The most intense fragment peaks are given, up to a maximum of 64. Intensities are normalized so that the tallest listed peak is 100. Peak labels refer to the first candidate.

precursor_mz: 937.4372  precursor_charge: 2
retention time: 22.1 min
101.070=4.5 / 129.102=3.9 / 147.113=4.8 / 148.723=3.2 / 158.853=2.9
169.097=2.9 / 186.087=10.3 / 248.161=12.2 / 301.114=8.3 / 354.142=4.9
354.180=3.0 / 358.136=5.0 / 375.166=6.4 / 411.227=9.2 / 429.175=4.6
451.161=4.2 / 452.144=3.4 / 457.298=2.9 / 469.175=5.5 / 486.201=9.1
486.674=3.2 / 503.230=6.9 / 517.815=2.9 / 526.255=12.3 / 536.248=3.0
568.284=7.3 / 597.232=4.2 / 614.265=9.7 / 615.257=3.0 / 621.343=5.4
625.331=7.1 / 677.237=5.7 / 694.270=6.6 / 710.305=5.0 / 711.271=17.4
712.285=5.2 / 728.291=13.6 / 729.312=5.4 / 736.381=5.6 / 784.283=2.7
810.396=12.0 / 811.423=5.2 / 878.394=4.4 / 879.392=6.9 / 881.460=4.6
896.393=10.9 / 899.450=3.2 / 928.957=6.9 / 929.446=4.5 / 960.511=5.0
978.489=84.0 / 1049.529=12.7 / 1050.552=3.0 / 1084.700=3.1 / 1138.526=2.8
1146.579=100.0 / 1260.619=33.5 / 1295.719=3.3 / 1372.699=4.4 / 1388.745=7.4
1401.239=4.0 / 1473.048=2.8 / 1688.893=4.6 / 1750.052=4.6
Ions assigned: y1 (147.11) | y2 (248.16) | y3 (411.23) | y4 (526.26) | y5 (625.33) | y7 (810.40) | y9 (978.49) | y10 (1049.53) | y11 (1146.58) | y12 (1260.62) | b2 (186.09) | b4 (358.14) | b5 (486.20) | b6 (614.27) | b7 (728.29) | b9 (896.39) | y1-H2O (129.10) | b5-NH3 (469.18) | b6-NH3 (597.23) | b7-NH3 (711.27) | int PA (169.10) | int QGD (301.11) | int PAGQ (354.18) | int QGDQ (429.18) | immonium Q (101.07)
Proposed peptides:
1. GQGDQQNPAPAGQVDYTK	99%
Modifications: none; Calculated mass: 1872.8602 Da; Error: -0.2 ppm; Explained intensity: 69%; Source protein: Far upstream element-binding protein 1 (FUBP1, Q96AE4); Position in protein: 567-584; Organism: Homo sapiens; Neutral mass: 1872.860 Da; Residues whose order the peaks leave open: G1-Q2, G3-D4, P10-A11, G12-Q13

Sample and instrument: The material is from Homo sapiens. Fragment ions were generated by HCD.